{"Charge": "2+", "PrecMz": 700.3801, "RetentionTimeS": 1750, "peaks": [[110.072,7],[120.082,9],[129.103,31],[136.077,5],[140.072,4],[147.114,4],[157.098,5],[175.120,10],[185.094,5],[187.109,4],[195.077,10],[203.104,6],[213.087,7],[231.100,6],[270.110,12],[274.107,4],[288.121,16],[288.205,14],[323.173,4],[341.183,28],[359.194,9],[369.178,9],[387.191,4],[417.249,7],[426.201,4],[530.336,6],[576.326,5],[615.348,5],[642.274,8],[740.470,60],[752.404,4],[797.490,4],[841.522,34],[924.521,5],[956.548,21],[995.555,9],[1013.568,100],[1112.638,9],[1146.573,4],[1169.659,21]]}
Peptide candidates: {"ETGVGDTPLLELR": "99%"}
Modified residues: none; Error: +7.3 ppm; Cleavages seen: 10 of 12; Taxon: Acididesulfobacillus acetoxydans; Neutral mass: 1398.746 Da; Residues whose order the peaks leave open: E1-T2, P8-L9
Identified fragments: 129.103: internal-GV-CO, 157.098: internal-GV, 175.120: y_1, 203.104: a_2, 213.087: b_2-H2O, 231.100: b_2, 270.110: b_3-H2O, 274.107: internal-GDT, 288.121: b_3, 288.205: y_2, 359.194: a_4, 369.178: b_4-H2O, 387.191: b_4, 417.249: y_3, 426.201: b_5-H2O, 530.336: y_4, 576.326: y_11-H2O²⁺, 642.274: b_7-H2O, 740.470: y_6, 841.522: y_7, 956.548: y_8, 995.555: y_9-H2O, 1013.568: y_9, 1112.638: y_10, 1169.659: y_11

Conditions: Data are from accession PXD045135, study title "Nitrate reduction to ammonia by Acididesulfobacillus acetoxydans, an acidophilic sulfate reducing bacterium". Species of origin: Acididesulfobacillus acetoxydans. The sample: strain: DSM 29876; material: cells; medium: anoxic basal medium with glycerol and yeast extract; time: mid-exponential phase; treatment: nitrate as electron acceptor (20 mM nitrate). The peptides result from digestion with trypsin. Acquisition: HCD on Orbitrap Exploris 480.